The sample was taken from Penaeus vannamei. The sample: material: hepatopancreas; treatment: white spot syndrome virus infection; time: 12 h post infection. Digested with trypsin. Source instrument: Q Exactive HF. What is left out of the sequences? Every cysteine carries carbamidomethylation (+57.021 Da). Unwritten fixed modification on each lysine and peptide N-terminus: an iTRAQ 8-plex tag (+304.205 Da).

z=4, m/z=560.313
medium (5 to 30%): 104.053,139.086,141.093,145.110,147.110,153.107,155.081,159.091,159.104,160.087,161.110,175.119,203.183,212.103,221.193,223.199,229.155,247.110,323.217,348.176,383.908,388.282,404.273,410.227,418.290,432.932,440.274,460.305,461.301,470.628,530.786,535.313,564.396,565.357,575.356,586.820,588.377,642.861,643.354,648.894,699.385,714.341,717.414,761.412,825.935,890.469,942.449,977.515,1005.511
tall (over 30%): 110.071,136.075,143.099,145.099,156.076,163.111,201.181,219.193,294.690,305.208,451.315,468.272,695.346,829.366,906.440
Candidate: YMDN[+0.9840]IFKEHK
Certainty: secure
Not ruled out: none
Formula: C81[13C]21H160N23[15N]3O27S; Theoretical neutral mass: 2237.2283 Da; Intensity explained: 42%; Residues whose order the peaks leave open: M2-D3
Interpreted peaks:
451.315	y1
829.366	b4
110.071	imm. H
136.075	imm. Y
305.208	cleaved tag
468.272	b1
294.690	y2(2+)
588.377	y2
648.894	y5(2+)
942.449	b5
432.932	y5(3+)
714.341	b3
104.053	imm. M
470.628	y6(3+)
575.356	y4(2+)
383.908	y4(3+)
825.935	b8(2+)
440.274	a1
717.414	y3
761.412	b7(2+)